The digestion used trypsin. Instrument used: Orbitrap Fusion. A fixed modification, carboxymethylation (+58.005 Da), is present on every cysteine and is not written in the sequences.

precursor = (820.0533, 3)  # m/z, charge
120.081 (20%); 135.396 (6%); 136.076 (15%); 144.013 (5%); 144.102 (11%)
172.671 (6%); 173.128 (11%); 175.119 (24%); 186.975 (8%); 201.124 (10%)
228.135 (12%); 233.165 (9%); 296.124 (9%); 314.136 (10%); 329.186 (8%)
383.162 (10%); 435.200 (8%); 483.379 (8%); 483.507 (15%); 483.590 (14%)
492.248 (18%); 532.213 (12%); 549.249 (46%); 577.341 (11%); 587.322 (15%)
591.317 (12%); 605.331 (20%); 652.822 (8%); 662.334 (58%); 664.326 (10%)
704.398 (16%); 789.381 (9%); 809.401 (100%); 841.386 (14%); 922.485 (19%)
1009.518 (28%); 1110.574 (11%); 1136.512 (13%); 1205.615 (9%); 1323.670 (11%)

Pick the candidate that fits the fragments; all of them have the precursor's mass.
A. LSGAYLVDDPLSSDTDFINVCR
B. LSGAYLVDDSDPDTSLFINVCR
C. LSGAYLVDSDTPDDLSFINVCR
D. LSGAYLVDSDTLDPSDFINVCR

(B)

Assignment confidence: 0.99
Assigned peaks: y1 = 175.119; y3 = 435.200; y4 = 549.249; y5 = 662.334; y6 = 809.401; y7 = 922.485; y8 = 1009.518; y9 = 1110.574; b2 = 201.124; b4 = 329.186; b5 = 492.248; b6 = 605.331; b7 = 704.398; b11 = 1136.512; y4-NH3 = 532.213; y11-H2O^2+ = 652.822; b6-H2O = 587.322; a2 = 173.128; int(IN) = 228.135; int(PDT-H2O) = 296.124; int(PDT) = 314.136; imm F = 120.081; imm Y = 136.076